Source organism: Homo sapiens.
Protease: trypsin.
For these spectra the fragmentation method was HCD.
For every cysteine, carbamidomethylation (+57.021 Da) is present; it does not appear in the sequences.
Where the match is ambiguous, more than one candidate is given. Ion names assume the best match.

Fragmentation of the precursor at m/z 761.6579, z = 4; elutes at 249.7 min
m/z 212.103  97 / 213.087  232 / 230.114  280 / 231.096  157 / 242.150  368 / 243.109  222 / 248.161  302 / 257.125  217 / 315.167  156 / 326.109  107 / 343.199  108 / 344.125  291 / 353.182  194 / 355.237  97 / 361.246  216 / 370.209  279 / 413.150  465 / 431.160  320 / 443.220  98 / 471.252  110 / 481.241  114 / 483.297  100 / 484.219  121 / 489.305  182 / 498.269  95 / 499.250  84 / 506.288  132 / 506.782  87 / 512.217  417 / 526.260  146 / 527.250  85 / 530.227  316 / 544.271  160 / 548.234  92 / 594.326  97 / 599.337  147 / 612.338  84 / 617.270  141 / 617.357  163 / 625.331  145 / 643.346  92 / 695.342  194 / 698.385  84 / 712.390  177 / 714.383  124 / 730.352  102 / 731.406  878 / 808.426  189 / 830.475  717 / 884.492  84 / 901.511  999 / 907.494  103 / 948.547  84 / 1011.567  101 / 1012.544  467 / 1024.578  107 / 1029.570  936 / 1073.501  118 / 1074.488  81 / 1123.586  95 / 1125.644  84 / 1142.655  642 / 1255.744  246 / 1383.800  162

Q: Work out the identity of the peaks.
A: y2 +TK = 248.16 | y3 +L = 361.25 | y4 +Q = 489.31 | y5 +Q = 617.36 | y6 +N = 731.41 | y7 +V = 830.48 | y8 +A = 901.51 | y9 +Q = 1029.57 | y10 +L = 1142.66 | y11 +L = 1255.74 | y12 +Q = 1383.80 | b2 +ET = 231.10 | b5 +MSV = 548.23 | y6-NH3 = 714.38 | y8-NH3 = 884.49 | y9-H2O = 1011.57 | y9-NH3 = 1012.54 | y9-H2O²⁺ = 506.29 | b2-H2O = 213.09 | b3-H2O = 344.13 | b4-H2O = 431.16 | b5-H2O = 530.23 | b7-H2O = 730.35 | b10-H2O = 1073.50 | b10-NH3 = 1074.49 | int. QT-H2O = 212.10 | int. QT = 230.11 | int. QL = 242.15 | int. NQ = 243.11 | int. QQ = 257.13 | int. SLN = 315.17 | int. TQL = 343.20 | int. QLL = 355.24 | int. QLQ = 370.21 | int. LQQL = 483.30 | int. QLQQ = 498.27

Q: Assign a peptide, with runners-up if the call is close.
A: ETMSVSLNQTVTQLQQLLQAVNQQLTK - 0.99

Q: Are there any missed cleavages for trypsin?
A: Missed cleavages: none.

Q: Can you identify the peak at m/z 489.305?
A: At m/z 489.305 the ion is y4, which denotes the last 4 residues (QLTK), charge 1+.

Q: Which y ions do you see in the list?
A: y2, y3, y4, y5, y6, y7, y8, y9, y10, y11 and y12.